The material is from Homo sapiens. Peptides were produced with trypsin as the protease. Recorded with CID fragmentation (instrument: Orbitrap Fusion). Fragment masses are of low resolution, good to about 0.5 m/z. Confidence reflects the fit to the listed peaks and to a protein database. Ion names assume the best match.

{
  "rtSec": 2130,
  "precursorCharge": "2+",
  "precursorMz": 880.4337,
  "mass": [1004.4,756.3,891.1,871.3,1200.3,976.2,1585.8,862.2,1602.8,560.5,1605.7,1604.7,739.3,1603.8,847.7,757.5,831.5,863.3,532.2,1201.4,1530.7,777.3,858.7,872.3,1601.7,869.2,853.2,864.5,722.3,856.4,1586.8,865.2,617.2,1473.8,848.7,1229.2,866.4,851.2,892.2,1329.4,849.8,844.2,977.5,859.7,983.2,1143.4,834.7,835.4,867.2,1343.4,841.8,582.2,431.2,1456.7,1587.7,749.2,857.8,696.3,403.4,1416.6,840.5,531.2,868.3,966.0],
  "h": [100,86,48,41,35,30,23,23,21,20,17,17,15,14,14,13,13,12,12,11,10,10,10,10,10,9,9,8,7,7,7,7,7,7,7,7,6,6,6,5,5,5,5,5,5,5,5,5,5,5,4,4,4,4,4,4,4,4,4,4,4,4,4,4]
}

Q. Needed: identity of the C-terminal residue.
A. R, that is, arginine.

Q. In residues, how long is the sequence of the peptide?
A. Peptide length = 14 residues.

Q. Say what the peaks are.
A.
b(3)	431.2
y(4)	531.2
a(4)	532.2
b(4)	560.5
b(5)	617.2
y(6)-NH3	739.3
a(6)	749.2
y(6)	756.3
y(6) iso1	757.5
b(6)	777.3
y(7)	869.2
prec-H2O^2+	871.3
b(7)	891.1
b(7) iso1	892.2
b(8)	1004.4
y(9)	1143.4
y(10)	1200.3
y(10) iso1	1201.4
y(11)	1329.4
b(11)	1343.4
y(12)	1416.6
b(12)	1456.7
b(13)	1585.8
b(13) iso1	1586.8

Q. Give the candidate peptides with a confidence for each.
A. [+229.1629]-GGSEGC[+57.0215]NIPQNIER
ID confidence: 99%
Lower-ranked matches: none

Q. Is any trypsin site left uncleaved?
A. Missed sites: 0.

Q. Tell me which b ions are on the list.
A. b3, b4, b5, b6, b7, b8, b11, b12 and b13.

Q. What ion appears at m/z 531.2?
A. The peak at m/z 531.2 belongs to y(4), i.e. the last 4 residues (NIER), charge 1+.

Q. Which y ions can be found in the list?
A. y4, y6, y7, y9, y10, y11 and y12.